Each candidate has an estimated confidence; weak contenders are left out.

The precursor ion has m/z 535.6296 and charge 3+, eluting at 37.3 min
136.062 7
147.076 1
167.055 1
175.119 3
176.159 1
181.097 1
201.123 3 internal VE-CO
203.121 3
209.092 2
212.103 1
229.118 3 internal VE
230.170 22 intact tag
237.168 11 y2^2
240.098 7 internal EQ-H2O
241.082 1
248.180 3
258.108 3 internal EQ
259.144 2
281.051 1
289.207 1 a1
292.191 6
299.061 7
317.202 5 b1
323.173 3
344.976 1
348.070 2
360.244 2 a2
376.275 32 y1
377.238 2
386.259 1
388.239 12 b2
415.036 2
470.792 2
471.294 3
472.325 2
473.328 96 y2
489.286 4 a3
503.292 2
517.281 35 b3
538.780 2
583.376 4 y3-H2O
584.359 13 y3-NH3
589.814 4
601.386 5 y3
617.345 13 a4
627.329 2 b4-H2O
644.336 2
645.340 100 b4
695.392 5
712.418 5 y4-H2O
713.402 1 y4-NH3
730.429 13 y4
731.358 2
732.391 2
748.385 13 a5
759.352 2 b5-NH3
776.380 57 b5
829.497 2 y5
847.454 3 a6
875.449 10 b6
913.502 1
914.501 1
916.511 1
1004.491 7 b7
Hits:
- [TMT6plex]-SAEQMVEQPK[TMT6plex] (0.99)
Share of listed intensity explained: 86%; Cleavages seen: 9 of 9; Protein match: Ankyrin 2, isoform U (Ank2, M9MRX4); Neutral mass: 1603.867 Da; Residues whose order the peaks leave open: none

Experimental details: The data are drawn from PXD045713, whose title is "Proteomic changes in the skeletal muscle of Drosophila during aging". Material from Drosophila melanogaster was analysed. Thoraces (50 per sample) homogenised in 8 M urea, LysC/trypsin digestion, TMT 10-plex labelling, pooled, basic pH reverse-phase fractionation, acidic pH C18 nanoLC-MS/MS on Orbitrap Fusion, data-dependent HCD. Sample conditions: run type: fraction series; strain: w1118; material: thorax (skeletal muscle), male; mixed conditions: age 1 week and 8 weeks; fraction: 6. The protease here was trypsin. Peptides were fragmented with HCD and the spectra were recorded on Orbitrap Fusion.